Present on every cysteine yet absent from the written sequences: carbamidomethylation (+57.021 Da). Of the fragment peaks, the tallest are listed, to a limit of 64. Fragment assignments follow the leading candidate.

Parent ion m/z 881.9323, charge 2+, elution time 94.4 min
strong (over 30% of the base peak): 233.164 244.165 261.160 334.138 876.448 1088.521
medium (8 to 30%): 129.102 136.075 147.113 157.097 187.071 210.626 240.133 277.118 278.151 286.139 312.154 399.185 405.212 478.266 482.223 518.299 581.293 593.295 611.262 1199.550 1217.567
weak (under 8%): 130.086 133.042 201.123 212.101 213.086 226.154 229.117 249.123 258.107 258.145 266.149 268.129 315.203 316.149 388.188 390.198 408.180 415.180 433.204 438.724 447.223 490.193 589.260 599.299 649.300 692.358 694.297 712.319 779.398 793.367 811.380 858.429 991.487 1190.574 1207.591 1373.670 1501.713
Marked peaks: 129.102 [y1-H2O]; 130.086 [y1-NH3]; 147.113 [y1]; 157.097 [int(GV)]; 187.071 [int(EG)]; 201.123 [int(TV)]; 213.086 [int(PD)]; 229.117 [int(VE)]; 233.164 [a2]; 249.123 [int(FE-CO)]; 261.160 [b2]; 268.129 [int(EGV-H2O)]; 277.118 [int(FE)]; 278.151 [y2]; 286.139 [int(EGV)]; 316.149 [int(VDT)]; 334.138 [int(FEG)]; 390.198 [b3]; 399.185 [int(DPSV)]; 415.180 [int(EGVE)]; 433.204 [int(FEGV)]; 438.724 [y8²⁺]; 447.223 [b4]; 478.266 [y4]; 593.295 [y5]; 599.299 [int(PSVDTV)]; 611.262 [int(PDPSVD)]; 692.358 [y6]; 779.398 [y7]; 858.429 [y8-H2O]; 876.448 [y8]; 991.487 [y9]; 1088.521 [y10]; 1199.550 [y11-H2O]; 1217.567 [y11]; 1373.670 [y13]
Call: LFEGVEPDPSVDTVMK
Est. probability: 99%
PTMs: none
Calculated monoisotopic mass: 1761.8495 Da
Precursor mass error: +0.3 ppm
Matched intensity: 71%
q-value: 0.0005
Order taken from the database: L1-F2, T13-V14

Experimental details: Multi-omics study (metagenomics, metatranscriptomics, metabolomics and metaproteomics) of fecal microbiomes from people with Parkinson's disease, people with idiopathic REM sleep behaviour disorder (a prodrome of Parkinson's disease) and healthy controls. These runs are label-free metaproteomics of stool samples, aimed at functional differences of the gut microbiome between the groups. The sample: organism: human gut metagenome; material: feces; clinical group: idiopathic REM sleep behaviour disorder. Digestion: trypsin. The spectra were recorded on Q Exactive HF.